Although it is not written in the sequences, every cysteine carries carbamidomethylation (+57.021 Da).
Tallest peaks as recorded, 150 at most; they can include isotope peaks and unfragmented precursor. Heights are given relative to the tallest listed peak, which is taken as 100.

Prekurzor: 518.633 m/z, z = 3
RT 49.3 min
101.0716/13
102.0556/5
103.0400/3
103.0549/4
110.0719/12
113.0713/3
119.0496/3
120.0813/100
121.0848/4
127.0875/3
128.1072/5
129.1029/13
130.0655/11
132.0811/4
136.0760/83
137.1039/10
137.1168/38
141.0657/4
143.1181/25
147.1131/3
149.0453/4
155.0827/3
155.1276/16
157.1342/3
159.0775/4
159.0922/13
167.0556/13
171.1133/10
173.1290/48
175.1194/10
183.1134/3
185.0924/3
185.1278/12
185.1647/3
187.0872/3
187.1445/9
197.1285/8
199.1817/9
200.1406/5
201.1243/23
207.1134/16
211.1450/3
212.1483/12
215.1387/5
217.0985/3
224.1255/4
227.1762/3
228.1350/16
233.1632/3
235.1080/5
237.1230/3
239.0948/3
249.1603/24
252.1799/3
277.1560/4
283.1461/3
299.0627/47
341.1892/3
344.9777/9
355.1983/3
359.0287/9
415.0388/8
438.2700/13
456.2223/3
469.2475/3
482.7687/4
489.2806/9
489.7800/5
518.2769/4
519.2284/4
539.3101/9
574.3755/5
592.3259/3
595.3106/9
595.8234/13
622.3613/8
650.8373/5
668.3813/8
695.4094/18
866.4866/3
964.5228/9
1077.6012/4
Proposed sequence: LYSILGTTLK(+8)DEGK(+8) (moderate, 70%)
Measured neutral mass: 1552.877 Da
Peaks accounted for: 102.0556 = imm. E; 136.0760 = imm. Y; 137.1168 = y1-H2O; 155.1276 = y1; 212.1483 = y2; 249.1603 = a2; 277.1560 = b2; 341.1892 = y3; 456.2223 = y4; 482.7687 = y9^2; 539.3101 = y10^2; 592.3259 = y5; 964.5228 = y9; 1077.6012 = y10

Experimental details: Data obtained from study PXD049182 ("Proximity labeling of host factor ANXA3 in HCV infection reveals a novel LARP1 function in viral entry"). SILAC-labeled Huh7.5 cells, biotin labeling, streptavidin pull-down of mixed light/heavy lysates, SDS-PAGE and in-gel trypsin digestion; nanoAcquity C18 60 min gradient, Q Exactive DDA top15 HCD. Digestion protease: trypsin. Instrument = Q Exactive; fragmentation = HCD.